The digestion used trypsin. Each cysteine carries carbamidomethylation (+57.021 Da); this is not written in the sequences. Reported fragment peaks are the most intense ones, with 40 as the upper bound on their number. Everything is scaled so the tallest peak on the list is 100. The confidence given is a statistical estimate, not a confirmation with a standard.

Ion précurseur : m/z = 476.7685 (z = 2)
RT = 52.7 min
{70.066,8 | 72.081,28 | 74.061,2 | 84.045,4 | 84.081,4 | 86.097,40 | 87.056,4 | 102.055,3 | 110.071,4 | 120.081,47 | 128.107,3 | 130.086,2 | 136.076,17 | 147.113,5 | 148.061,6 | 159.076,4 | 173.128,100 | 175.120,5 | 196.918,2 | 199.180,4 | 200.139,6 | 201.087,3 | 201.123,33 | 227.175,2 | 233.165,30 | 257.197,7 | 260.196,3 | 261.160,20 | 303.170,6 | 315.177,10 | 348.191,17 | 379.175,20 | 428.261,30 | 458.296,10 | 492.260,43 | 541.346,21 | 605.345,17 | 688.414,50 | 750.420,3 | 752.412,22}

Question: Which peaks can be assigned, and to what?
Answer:
- 175.120: y1
- 379.175: y3
- 492.260: y4
- 605.345: y5
- 752.412: y6
- 201.123: b2
- 348.191: b3
- 315.177: y3-CH4SO
- 428.261: y4-CH4SO
- 541.346: y5-CH4SO
- 688.414: y6-CH4SO
- 173.128: a2
- 199.180: int II-CO
- 227.175: int II
- 233.165: int IF-CO
- 261.160: int IF
- 86.097: immonium L/I
- 120.081: immonium F

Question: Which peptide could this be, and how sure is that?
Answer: SIFIIGM(+15.99)R (confident, 99%)

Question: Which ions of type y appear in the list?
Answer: y1, y3, y4, y5 and y6.

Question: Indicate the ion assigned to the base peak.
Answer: The peak at m/z 173.128 is the ion a2, which here means the first 2 residues (SI), charge 1+, minus CO.